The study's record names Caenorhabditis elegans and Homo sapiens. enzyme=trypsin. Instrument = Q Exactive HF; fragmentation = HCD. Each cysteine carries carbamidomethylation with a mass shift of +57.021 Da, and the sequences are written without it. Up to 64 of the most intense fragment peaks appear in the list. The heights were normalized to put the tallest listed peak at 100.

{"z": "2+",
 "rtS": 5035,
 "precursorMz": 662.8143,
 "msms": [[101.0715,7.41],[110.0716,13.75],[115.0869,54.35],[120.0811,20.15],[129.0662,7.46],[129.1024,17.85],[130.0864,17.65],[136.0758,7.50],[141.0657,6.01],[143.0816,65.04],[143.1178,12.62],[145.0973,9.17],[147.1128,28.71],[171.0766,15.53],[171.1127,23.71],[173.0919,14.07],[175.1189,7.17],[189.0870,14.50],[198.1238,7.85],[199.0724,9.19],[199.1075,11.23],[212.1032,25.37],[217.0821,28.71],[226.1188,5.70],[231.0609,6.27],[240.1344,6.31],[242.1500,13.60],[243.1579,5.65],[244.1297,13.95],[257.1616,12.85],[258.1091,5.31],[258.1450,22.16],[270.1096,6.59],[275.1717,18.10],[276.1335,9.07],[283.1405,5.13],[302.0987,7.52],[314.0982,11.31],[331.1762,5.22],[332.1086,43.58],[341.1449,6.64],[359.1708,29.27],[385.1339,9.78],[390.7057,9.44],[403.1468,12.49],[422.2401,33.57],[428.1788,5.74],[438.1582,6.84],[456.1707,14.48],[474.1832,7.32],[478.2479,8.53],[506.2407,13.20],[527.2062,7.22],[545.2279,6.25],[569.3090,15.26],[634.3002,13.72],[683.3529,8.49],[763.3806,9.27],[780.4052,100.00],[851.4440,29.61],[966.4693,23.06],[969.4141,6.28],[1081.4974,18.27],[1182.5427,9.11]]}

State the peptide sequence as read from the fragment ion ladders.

The precursor, m/z 662.8143 with charge state 2+, has neutral mass 1323.614 Da.

With water plus a proton (19.018) as the starting point, the y ladder from the C-terminus reads:
y1 147.1128: +128.0950 = K
y2 275.1717: +128.0589 = Q
y3 422.2401: +147.0684 = F
y4 569.3090: +147.0689 = F
y5 683.3529: +114.0439 = N
y6 780.4052: +97.0523 = P
y7 851.4440: +71.0388 = A
y8 966.4693: +115.0253 = D
y9 1081.4974: +115.0281 = D
y10 1182.5427: +101.0453 = T
The last y ion falls 142.08 short of MH+, which corresponds to maybe A + A

Take a proton (1.007) as the start and read the b series from the N-terminus:
b2 143.0816: +142.0743 = maybe A + A
b3 244.1297: +101.0481 = T
b5 474.1832: +230.0535 = maybe D + D

Reading, N- to C-terminus: [gap 142.0743]TDDAPNFFQK (unresolved stretches are given as masses).

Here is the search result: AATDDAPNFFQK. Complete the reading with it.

AA weighs 142.074, for the gap of 142.0743.
Total: 1323.610 Da calculated, 1323.614 Da from the precursor.

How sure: secure
Annotated peaks: 101.0715 -> immonium Q; 115.0869 -> a2; 120.0811 -> immonium F; 129.1024 -> y1-H2O; 130.0864 -> y1-NH3; 143.0816 -> b2; 145.0973 -> int. AT-CO; 147.1128 -> y1; 173.0919 -> int. AT; 189.0870 -> int. TD-CO; 199.0724 -> int. TD-H2O; 212.1032 -> int. PN; 217.0821 -> int. TD; 226.1188 -> b3-H2O; 231.0609 -> int. DD; 244.1297 -> b3; 257.1616 -> y2-H2O; 258.1450 -> y2-NH3; 275.1717 -> y2; 276.1335 -> int. FQ; 283.1405 -> int. APN; 302.0987 -> int. DDA; 314.0982 -> int. TDD-H2O; 332.1086 -> int. TDD; 341.1449 -> b4-H2O; 359.1708 -> int. PNF; 390.7057 -> y6++; 403.1468 -> int. ATDD; 422.2401 -> y3; 456.1707 -> b5-H2O; 474.1832 -> b5; 506.2407 -> int. PNFF; 527.2062 -> b6-H2O; 569.3090 -> y4; 634.3002 -> int. PNFFQ; 683.3529 -> y5; 763.3806 -> y6-NH3; 780.4052 -> y6; 851.4440 -> y7; 966.4693 -> y8; 1081.4974 -> y9; 1182.5427 -> y10